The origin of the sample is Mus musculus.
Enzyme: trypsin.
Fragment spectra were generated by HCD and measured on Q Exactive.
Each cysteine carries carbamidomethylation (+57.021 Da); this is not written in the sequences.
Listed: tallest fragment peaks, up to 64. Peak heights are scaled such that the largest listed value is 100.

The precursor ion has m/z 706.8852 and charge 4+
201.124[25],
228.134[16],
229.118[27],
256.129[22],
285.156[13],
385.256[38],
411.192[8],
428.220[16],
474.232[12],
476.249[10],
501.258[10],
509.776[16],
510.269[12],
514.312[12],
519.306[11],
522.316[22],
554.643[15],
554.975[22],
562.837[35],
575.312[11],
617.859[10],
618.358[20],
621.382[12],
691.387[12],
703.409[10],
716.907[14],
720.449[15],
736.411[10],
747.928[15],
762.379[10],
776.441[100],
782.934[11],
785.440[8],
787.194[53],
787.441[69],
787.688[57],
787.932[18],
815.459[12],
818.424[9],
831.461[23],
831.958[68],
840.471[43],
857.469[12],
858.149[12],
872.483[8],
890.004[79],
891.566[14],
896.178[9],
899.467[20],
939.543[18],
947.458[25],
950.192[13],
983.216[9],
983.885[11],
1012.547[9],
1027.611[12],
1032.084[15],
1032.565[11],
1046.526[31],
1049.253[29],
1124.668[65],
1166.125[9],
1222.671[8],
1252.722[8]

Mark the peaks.
201.124 a2, 228.134 int. VQ, 229.118 b2, 285.156 int. NAV, 385.256 y3, 474.232 b8^2+, 514.312 y9^2+, 522.316 y4, 562.837 y10^2+, 618.358 y11-NH3^2+, 621.382 y5, 691.387 y12^2+, 720.449 y6, 747.928 y13^2+, 762.379 b6, 776.441 y14^2+, 831.461 y15-H2O^2+, 831.958 y15-NH3^2+, 840.471 y15^2+, 890.004 y16^2+, 899.467 b16^2+, 939.543 y17^2+, 947.458 b8, 1027.611 y9, 1032.084 y19^2+, 1046.526 b9, 1124.668 y10, 1252.722 y11

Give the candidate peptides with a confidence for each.
LDGSFK(+114.04)NAVVQGLEQPHGLVVHPLR, probability 0.99

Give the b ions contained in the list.
b2, b6, b8, b9 and b16.